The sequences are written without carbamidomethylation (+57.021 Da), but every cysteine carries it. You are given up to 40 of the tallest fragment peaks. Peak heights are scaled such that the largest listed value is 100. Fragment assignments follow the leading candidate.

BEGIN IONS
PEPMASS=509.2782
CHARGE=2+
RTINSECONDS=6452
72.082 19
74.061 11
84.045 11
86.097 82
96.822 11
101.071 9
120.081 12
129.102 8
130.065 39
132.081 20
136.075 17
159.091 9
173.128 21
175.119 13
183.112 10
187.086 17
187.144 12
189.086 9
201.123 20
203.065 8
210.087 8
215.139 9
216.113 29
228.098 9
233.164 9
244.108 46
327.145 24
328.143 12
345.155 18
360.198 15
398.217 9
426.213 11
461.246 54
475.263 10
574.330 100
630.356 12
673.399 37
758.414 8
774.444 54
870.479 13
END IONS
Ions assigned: 175.12 y1, 360.20 y3, 461.25 y4, 574.33 y5, 673.40 y6, 774.44 y7, 244.11 b2, 345.16 b3, 327.15 b3-H2O, 426.21 b4-H2O, 216.11 a2, 173.13 int(TV-CO), 183.11 int(TV-H2O), 187.14 int(IT-CO), 201.12 int(TV), 215.14 int(IT), 72.08 imm V, 74.06 imm T, 86.10 imm L/I, 159.09 imm W
Best hit: GWTVITANR
ID confidence: 99%
Mods: none | Theoretical neutral mass: 1016.5403 Da | Mass error: +1.5 ppm | Matched intensity: 71% | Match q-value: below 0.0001

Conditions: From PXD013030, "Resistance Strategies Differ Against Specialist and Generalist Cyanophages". Recorded for this sample: organism: Synechococcus; treatment: cyanophage infection. enzyme=trypsin. Recorded with HCD fragmentation (instrument: Q Exactive).